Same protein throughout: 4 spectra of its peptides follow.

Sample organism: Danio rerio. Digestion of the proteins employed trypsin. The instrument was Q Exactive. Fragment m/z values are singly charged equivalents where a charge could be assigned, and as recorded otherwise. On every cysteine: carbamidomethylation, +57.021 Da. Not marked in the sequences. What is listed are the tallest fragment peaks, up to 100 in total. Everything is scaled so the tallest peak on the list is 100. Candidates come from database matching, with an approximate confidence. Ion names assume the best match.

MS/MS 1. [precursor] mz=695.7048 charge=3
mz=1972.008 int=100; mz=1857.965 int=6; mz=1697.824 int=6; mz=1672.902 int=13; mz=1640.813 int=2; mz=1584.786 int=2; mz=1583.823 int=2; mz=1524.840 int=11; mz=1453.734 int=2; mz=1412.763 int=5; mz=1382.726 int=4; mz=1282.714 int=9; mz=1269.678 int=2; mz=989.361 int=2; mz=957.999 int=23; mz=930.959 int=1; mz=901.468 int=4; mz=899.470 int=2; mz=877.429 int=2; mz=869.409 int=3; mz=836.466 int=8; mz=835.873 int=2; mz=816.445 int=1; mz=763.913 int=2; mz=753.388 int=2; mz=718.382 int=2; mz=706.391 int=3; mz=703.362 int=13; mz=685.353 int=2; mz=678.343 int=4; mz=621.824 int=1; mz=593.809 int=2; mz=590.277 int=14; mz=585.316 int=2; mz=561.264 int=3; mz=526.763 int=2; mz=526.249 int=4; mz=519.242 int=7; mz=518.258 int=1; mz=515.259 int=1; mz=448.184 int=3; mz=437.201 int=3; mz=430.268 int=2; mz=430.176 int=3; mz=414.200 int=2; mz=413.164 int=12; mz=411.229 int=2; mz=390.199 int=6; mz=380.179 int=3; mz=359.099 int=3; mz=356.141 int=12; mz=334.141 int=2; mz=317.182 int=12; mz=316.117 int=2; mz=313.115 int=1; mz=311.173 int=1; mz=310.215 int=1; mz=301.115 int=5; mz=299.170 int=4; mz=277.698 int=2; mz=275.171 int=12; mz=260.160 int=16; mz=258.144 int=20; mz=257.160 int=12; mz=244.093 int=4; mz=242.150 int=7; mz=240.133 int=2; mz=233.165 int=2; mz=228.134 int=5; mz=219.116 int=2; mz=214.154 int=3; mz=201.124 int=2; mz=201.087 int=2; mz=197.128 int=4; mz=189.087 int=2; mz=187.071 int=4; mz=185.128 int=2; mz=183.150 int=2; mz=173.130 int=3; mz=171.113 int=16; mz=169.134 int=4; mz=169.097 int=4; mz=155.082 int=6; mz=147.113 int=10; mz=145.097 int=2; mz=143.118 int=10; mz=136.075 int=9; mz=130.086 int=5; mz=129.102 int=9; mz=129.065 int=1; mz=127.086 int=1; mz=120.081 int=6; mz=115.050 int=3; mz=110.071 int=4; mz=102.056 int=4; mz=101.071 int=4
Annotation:
m/z 101.071: imm(Q)
m/z 102.056: imm(E)
m/z 115.050: GG internal
m/z 120.081: imm(F)
m/z 129.102: y(1)-H2O
m/z 130.086: y(1)-NH3
m/z 143.118: a(2)
m/z 147.113: y(1)
m/z 169.134: PV-CO internal
m/z 171.113: b(2)
m/z 185.128: IA internal
m/z 187.071: GE internal
m/z 197.128: PV internal
m/z 201.087: AE internal
m/z 228.134: b(3)
m/z 244.093: DQ internal
m/z 257.160: y(2)-H2O
m/z 258.144: y(2)-NH3
m/z 275.171: y(2)
m/z 301.115: GGGE internal
m/z 311.173: NPV internal
m/z 334.141: GEF internal
m/z 390.199: y(3)
m/z 414.200: b(5)
m/z 519.242: y(4)
m/z 561.264: b(6)
m/z 585.316: y(10)²⁺
m/z 590.277: y(5)
m/z 593.809: b(11)²⁺
m/z 685.353: y(6)-H2O
m/z 703.362: y(6)
m/z 836.466: y(14)²⁺
m/z 899.470: y(8)
m/z 957.999: y(17)²⁺
m/z 1282.714: y(11)
m/z 1382.726: b(13)
m/z 1524.840: y(13)
m/z 1857.965: y(16)
m/z 1972.008: y(18)
Best candidate: IGGGEFIELRNPVIAEDQK
P(correct): 99%
Other candidates: none

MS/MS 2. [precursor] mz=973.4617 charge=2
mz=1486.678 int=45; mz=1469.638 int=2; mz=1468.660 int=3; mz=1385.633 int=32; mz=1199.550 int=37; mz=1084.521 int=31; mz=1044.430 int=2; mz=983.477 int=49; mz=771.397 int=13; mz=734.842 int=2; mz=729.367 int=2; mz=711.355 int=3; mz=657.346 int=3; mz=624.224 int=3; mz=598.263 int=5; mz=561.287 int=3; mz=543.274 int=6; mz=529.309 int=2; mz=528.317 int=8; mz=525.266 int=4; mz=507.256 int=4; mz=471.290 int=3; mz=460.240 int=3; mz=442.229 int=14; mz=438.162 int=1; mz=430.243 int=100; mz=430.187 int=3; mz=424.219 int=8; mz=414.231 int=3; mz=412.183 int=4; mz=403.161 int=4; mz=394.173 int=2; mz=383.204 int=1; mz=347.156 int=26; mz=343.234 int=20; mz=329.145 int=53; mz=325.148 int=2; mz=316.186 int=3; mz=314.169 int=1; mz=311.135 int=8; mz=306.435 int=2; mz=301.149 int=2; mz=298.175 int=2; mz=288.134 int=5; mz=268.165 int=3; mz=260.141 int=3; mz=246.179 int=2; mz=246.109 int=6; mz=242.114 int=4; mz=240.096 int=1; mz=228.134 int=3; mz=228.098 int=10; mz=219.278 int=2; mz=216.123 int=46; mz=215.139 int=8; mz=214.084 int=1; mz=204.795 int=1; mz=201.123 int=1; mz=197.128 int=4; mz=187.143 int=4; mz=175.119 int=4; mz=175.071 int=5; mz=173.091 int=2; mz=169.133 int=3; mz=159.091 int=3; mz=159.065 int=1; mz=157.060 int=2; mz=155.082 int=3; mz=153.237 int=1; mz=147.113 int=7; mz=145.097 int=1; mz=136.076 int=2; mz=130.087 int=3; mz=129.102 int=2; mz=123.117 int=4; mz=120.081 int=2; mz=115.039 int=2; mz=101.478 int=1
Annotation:
m/z 129.102: y(1)-H2O
m/z 130.087: y(1)-NH3
m/z 145.097: AT-CO internal
m/z 147.113: y(1)
m/z 155.082: AT-H2O internal
m/z 157.060: b(2)-H2O
m/z 159.091: imm(W)
m/z 169.133: PV-CO internal
m/z 173.091: AT internal
m/z 175.071: b(2)
m/z 187.143: TI-CO internal
m/z 197.128: PV internal
m/z 215.139: TI internal
m/z 228.098: b(3)-H2O
m/z 246.109: b(3)
m/z 246.179: y(2)
m/z 260.141: TW-CO internal
m/z 268.165: APV internal
m/z 288.134: TW internal
m/z 298.175: TIT-H2O internal
m/z 316.186: TIT internal
m/z 329.145: b(4)-H2O
m/z 343.234: y(3)
m/z 347.156: b(4)
m/z 403.161: TWD internal
m/z 442.229: b(5)-H2O
m/z 460.240: b(5)
m/z 471.290: y(5)
m/z 528.317: y(6)
m/z 543.274: b(6)-H2O
m/z 561.287: b(6)
m/z 734.842: y(14)-H2O²⁺
m/z 771.397: y(8)
m/z 983.477: y(10)
m/z 1084.521: y(11)
m/z 1199.550: y(12)
m/z 1385.633: y(13)
m/z 1468.660: y(14)-H2O
m/z 1486.678: y(14)
Best candidate: SSATITWDTPDNEGGAPVK
P(correct): 99%
Other candidates: none

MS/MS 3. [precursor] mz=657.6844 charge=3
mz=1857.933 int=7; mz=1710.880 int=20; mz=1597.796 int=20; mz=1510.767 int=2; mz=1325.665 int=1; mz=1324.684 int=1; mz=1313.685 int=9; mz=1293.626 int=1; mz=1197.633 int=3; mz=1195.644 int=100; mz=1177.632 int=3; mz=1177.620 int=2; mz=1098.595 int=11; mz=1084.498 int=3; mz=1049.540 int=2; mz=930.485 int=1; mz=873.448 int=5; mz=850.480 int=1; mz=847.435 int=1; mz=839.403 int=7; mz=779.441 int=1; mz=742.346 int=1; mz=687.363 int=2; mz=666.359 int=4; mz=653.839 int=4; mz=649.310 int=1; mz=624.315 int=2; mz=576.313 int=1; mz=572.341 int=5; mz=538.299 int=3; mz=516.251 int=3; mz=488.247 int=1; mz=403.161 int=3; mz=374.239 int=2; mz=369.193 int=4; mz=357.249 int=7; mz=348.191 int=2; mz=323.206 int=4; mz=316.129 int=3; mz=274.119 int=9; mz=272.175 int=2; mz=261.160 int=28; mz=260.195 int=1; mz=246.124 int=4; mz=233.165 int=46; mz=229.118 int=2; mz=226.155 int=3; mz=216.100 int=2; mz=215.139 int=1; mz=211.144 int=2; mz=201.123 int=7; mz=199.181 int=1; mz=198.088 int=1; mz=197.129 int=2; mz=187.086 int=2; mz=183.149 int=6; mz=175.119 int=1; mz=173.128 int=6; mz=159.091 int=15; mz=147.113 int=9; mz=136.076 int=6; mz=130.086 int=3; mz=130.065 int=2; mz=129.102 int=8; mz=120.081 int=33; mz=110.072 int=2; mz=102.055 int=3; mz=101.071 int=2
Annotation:
m/z 102.055: imm(E)
m/z 120.081: imm(F)
m/z 129.102: y(1)-H2O
m/z 130.086: y(1)-NH3
m/z 147.113: y(1)
m/z 159.091: imm(W)
m/z 173.128: LS-CO internal
m/z 183.149: PI-CO internal
m/z 201.123: LS internal
m/z 211.144: PI internal
m/z 226.155: PK internal
m/z 233.165: a(2)
m/z 246.124: SW-CO internal
m/z 260.195: y(2)
m/z 261.160: b(2)
m/z 274.119: SW internal
m/z 316.129: WE internal
m/z 323.206: PPK internal
m/z 348.191: FLS internal
m/z 357.249: y(3)
m/z 374.239: b(3)
m/z 403.161: SWE internal
m/z 572.341: y(6)
m/z 624.315: PPKWD internal
m/z 653.839: y(12)-H2O²⁺
m/z 687.363: y(7)
m/z 873.448: b(7)
m/z 1098.595: b(9)
m/z 1177.632: y(11)-H2O
m/z 1195.644: y(11)
m/z 1324.684: y(12)
m/z 1510.767: y(13)
m/z 1597.796: y(14)
m/z 1710.880: y(15)
m/z 1857.933: y(16)
Best candidate: IFLSWEPPKWDGGTPIK
P(correct): 99%
Other candidates: none

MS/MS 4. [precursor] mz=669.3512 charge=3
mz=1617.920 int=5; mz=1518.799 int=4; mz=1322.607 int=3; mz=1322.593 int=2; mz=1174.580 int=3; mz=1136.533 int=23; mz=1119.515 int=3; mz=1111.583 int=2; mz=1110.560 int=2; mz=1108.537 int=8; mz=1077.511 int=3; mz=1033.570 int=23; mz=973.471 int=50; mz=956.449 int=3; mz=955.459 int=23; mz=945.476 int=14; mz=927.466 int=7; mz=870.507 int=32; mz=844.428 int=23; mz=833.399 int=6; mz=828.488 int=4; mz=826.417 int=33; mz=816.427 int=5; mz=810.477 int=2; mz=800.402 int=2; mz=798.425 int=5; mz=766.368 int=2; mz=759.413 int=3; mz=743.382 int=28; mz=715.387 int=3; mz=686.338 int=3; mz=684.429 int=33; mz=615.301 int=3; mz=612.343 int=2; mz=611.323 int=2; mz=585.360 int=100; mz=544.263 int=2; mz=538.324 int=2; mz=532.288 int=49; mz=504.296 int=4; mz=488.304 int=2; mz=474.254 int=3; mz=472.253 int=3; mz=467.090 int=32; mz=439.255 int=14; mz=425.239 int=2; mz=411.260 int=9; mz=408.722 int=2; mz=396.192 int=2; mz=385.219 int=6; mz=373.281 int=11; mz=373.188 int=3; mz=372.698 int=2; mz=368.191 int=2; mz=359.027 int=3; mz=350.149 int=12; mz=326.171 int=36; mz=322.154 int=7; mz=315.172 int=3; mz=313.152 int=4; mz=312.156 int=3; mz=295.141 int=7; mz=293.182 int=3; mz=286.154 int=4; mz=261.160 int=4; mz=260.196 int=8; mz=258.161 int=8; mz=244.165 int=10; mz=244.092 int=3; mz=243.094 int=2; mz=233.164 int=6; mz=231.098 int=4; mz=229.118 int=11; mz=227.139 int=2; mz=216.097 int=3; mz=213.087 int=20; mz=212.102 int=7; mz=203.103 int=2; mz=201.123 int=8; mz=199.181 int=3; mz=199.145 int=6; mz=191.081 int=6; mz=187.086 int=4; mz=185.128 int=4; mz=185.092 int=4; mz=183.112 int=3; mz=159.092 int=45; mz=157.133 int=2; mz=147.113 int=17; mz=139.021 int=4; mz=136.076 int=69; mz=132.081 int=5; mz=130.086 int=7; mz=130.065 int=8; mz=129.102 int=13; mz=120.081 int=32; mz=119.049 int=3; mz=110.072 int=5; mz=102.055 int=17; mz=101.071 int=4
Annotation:
m/z 102.055: imm(E)
m/z 120.081: imm(F)
m/z 129.102: y(1)-H2O
m/z 130.086: y(1)-NH3
m/z 136.076: imm(Y)
m/z 147.113: y(1)
m/z 159.092: imm(W)
m/z 185.092: PD-CO internal
m/z 201.123: DL-CO internal
m/z 203.103: TE-CO internal
m/z 212.102: PN internal
m/z 213.087: PD internal
m/z 216.097: NT internal
m/z 229.118: DL internal
m/z 231.098: TE internal
m/z 233.164: IF-CO internal
m/z 258.161: WV-CO internal
m/z 260.196: y(2)
m/z 261.160: IF internal
m/z 286.154: WV internal
m/z 293.182: y(5)²⁺
m/z 295.141: PNT-H2O internal
m/z 312.156: VPD internal
m/z 313.152: PNT internal
m/z 315.172: b(5)²⁺
m/z 322.154: YW-CO internal
m/z 326.171: PDL internal
m/z 350.149: YW internal
m/z 368.191: b(3)-NH3
m/z 373.281: y(3)
m/z 385.219: b(3)
m/z 425.239: VPDL internal
m/z 439.255: PDLL internal
m/z 472.253: IFPN internal
m/z 488.304: y(4)
m/z 504.296: a(4)
m/z 532.288: b(4)
m/z 585.360: y(5)
m/z 611.323: b(5)-H2O
m/z 684.429: y(6)
m/z 715.387: a(6)
m/z 743.382: b(6)
m/z 826.417: b(7)-H2O
m/z 844.428: b(7)
m/z 870.507: y(7)
m/z 945.476: a(8)
m/z 955.459: b(8)-H2O
m/z 956.449: b(8)-NH3
m/z 973.471: b(8)
m/z 1033.570: y(8)
m/z 1108.537: a(9)
m/z 1119.515: b(9)-NH3
m/z 1136.533: b(9)
m/z 1322.607: b(10)
Best candidate: DRIFPNTEYWVPDLLK
P(correct): 99%
Other candidates: none

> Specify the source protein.
Titin isoform X1 (ttn.2, A0AC58GHF7).